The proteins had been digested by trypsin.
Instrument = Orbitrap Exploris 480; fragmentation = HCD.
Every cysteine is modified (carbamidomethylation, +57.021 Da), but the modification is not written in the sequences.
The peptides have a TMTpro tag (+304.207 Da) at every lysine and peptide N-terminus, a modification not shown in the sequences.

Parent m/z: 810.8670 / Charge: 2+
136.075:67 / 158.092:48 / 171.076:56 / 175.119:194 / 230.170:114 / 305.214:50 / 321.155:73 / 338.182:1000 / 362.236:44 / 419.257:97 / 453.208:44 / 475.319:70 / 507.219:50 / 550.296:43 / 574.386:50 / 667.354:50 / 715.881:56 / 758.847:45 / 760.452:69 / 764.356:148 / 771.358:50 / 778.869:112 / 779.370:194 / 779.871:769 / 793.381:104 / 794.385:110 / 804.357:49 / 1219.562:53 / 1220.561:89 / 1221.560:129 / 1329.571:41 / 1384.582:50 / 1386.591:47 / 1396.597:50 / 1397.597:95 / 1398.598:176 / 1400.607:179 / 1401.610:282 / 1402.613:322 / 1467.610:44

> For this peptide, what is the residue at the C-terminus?
Arginine, R.

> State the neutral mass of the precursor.
From (m/z − 1.00728) × 2 we get 1619.719 Da.

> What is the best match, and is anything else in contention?
- NMQDM[Oxidation]VEDYR 99%

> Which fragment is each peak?
ion	m/z
imm Y	136.075
y1-17	158.092
y1	175.119
tag ion	305.214
y2-17	321.155
y2	338.182
b1	419.257
y3	453.208
b2	550.296
y6-64	764.356
precursor-64^2+	778.869
precursor-64^2+ isotope	779.370
b4	793.381
b8-64	1219.562

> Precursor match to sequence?
-3.1 ppm, based on a calculated m/z of 810.8695.

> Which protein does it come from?
Keratin, type II cytoskeletal 1 (KRT1, P04264), residues 258 to 267.

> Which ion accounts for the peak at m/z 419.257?
mz=419.257; ion=b1; description=the first residue (N), charge 1+

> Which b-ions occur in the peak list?
b1, b2 and b4.